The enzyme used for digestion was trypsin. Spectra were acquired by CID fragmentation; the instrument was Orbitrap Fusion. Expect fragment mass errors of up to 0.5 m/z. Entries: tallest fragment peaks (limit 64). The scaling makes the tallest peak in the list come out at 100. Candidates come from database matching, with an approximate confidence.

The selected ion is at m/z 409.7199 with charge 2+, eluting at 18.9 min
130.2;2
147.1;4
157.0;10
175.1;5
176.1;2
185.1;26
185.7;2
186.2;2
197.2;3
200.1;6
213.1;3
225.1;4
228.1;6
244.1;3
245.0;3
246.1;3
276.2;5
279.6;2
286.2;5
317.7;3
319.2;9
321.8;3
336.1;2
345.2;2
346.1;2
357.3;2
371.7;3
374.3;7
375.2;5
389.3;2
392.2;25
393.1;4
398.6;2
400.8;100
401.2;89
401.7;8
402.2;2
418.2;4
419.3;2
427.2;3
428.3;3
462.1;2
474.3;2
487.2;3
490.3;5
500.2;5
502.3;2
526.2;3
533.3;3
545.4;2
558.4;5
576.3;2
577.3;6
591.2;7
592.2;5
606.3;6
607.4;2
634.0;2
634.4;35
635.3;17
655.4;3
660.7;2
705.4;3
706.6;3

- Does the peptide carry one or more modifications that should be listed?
  No reportable modification.

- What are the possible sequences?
  1. IATDVGSR (99%)

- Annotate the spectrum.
    400.8 prec-H2O^2
  634.4 y6
  185.1 b2
  635.3 y6 isotope
  157.0 a2 or y1-H2O
  319.2 y3
  286.2 b3
  500.2 b5
  175.1 y1
  418.2 y4
  533.3 y5
  705.4 y7

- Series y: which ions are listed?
  y1, y3, y4, y5, y6 and y7.

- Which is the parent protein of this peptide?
  Myb-like domain-containing protein (AB1Y20_002753, A0AB34JCA4), residues 284 to 291.

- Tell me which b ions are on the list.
  b2, b3 and b5.

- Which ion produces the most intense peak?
  The signal at m/z 400.8 is annotated prec-H2O^2: the whole peptide after loss of water.